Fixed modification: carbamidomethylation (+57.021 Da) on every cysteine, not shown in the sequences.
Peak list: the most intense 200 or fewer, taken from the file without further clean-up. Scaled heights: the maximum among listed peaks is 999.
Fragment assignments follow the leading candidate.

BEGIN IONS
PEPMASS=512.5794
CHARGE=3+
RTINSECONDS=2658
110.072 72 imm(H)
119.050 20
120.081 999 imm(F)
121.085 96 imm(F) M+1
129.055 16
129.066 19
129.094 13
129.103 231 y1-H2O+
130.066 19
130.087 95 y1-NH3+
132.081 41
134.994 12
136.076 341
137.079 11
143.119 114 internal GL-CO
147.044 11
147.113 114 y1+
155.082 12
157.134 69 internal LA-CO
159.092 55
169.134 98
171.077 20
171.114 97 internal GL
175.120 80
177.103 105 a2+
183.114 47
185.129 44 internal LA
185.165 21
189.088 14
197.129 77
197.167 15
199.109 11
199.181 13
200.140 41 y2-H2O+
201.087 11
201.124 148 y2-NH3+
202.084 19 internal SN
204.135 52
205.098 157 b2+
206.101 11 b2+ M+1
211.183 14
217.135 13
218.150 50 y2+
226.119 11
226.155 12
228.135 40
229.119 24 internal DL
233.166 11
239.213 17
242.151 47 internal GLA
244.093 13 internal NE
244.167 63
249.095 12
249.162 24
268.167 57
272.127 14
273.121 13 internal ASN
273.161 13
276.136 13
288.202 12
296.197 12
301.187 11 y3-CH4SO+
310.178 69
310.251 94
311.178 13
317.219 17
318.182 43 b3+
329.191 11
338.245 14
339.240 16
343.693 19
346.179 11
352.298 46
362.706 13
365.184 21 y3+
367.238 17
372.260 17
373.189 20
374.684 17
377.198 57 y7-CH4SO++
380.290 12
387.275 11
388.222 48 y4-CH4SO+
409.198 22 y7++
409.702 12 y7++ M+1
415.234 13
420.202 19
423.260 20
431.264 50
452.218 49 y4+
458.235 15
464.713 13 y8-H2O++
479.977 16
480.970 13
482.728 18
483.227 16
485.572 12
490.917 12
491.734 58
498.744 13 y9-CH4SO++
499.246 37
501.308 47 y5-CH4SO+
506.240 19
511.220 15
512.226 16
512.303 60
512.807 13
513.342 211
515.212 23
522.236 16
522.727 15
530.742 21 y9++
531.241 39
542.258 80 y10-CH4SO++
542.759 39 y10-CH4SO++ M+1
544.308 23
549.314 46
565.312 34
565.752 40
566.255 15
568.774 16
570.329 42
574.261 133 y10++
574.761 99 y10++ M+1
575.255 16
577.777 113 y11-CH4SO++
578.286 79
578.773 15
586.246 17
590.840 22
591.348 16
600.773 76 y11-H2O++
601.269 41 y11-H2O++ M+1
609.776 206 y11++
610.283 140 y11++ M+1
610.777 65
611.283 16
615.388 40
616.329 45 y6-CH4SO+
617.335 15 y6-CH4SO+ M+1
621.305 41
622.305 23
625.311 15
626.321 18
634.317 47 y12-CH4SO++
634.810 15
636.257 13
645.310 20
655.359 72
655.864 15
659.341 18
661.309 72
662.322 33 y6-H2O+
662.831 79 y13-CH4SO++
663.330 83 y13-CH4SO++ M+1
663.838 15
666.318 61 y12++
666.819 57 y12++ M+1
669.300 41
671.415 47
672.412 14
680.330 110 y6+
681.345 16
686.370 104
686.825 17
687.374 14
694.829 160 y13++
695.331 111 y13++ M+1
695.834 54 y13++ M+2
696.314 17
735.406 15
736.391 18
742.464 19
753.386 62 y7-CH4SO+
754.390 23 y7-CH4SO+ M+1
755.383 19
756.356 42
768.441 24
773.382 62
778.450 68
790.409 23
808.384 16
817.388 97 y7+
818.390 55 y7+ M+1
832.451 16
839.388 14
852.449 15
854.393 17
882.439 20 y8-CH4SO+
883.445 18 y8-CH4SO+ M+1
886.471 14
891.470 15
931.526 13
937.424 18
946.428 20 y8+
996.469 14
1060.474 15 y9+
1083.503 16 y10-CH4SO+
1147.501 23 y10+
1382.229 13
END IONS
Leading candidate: FGLASNEHDLSM[+15.9949]AK (almost certain)
PTMs: oxidation on M12
Calculated monoisotopic mass: 1534.7086 Da
Share of listed intensity explained: 55%
Protein: DCC-interacting protein 13-beta (APPL2, Q8NEU8)

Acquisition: The biological material was derived from Homo sapiens. The method of fragmentation was HCD.